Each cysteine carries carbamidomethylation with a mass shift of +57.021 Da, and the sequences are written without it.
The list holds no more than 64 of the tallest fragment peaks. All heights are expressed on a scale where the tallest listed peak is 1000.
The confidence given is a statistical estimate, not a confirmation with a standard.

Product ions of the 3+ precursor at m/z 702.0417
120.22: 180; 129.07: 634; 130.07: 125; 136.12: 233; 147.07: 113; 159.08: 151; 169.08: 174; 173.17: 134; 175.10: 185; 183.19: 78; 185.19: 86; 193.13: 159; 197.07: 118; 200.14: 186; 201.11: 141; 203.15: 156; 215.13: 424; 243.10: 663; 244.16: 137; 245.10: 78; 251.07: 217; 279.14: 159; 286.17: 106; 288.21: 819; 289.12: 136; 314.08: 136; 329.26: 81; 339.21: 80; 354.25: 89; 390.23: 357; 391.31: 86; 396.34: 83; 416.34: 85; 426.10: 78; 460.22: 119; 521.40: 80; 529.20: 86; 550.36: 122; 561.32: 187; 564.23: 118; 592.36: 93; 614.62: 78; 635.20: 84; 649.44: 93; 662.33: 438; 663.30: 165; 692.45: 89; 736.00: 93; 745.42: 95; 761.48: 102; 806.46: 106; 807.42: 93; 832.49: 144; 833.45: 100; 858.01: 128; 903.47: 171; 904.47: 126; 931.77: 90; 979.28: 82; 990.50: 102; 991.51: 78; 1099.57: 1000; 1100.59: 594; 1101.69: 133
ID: LEFMLGDAKPVAAVTTGDLR
Match confidence: 0.99
Theoretical neutral mass: 2103.1034 Da | Precursor mass error: -0.1 ppm | Cleavages seen: 14 of 19 | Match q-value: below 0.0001 | Protein: Linear gramicidin synthetase subunit D (mps2, Q3L891) | Protein positions: 1624-1643 | Stretches of unproven order: L1-E2, M4-L5, G6-D7, P10-V11, G17-D18
Peaks accounted for:
y(1): 175.10
y(2): 288.21
y(4): 460.22
y(5): 561.32
y(6): 662.33
y(7): 761.48
y(8): 832.49
y(9): 903.47
y(11): 1099.57
y(11)^2+: 550.36
y(12)^2+: 614.62
y(15)^2+: 736.00
y(17)^2+: 858.01
y(18)^2+: 931.77
b(2): 243.10
b(3): 390.23
b(7): 806.46
b(11)-H2O^2+: 592.36
a(2): 215.13
imm F: 120.22
b(3) iso1: 391.31
y(6) iso1: 663.30
y(8) iso1: 833.45
y(9) iso1: 904.47
y(11) iso1: 1100.59

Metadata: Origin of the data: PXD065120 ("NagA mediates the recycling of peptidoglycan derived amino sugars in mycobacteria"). The sample was taken from Mycolicibacterium smegmatis. The sample: material: whole cells; medium: Middlebrook 7H9; time: mid-exponential phase (OD600 0.8); genotype: nagA deletion mutant. The enzyme used for digestion was trypsin. Analysis was carried out on Orbitrap Fusion. Fragment m/z values are accurate only to about 0.5.